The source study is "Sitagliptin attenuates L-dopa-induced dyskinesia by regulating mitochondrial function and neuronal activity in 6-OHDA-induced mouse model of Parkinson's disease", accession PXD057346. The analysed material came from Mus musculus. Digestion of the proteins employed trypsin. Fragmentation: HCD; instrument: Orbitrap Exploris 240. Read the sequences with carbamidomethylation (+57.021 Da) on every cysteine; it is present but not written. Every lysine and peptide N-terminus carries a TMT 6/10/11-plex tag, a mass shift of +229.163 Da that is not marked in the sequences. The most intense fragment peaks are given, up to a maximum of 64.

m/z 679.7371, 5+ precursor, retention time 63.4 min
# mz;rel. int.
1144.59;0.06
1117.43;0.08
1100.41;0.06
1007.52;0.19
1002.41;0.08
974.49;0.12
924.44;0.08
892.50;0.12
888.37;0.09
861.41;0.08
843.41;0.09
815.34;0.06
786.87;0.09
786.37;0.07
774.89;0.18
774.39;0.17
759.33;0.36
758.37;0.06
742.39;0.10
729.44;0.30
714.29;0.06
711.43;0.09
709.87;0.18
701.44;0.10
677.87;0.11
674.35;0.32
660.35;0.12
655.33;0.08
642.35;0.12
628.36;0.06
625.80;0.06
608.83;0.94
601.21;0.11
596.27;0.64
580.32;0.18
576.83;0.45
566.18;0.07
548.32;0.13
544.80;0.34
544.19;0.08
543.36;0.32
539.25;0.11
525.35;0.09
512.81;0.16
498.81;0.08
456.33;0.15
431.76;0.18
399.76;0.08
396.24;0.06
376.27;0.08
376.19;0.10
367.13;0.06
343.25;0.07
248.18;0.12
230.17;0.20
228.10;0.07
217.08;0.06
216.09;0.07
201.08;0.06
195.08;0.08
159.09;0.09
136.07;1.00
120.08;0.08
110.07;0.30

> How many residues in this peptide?
Residues: 25.

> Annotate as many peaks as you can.
y5 544.19; y6 +G 601.21; y7 +L 714.29; y8 +T 815.34; y10++ +KH 655.33; y12++ +FD 786.37; y14++ +YL 924.44; b3++ +KM[Oxidation]G 396.24; b4++ +A 431.76; b6++ +PE 544.80; b7++ +A 580.32; b8++ +G 608.83; b9++ +M 674.35; b10++ +A 709.87; b11++ +E 774.39; y2-H2O 217.08; internal GH 195.08; internal EA 201.08; internal GHGD 367.13; H immonium 110.07; F immonium 120.08; Y immonium 136.07; intact tag 230.17; b11++ iso1 774.89; y12++ iso1 786.87

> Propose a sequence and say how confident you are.
KM[Oxidation]GAPEAGMAEYLFDKHTLGHGDES - high, 99%

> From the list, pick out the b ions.
b3, b4, b6, b7, b8, b9, b10 and b11.

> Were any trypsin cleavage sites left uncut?
2 missed, following K1 and K16.

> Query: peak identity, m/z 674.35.
m/z 674.35 represents b9++, namely the first 9 residues (KMGAPEAGM), charge 2+.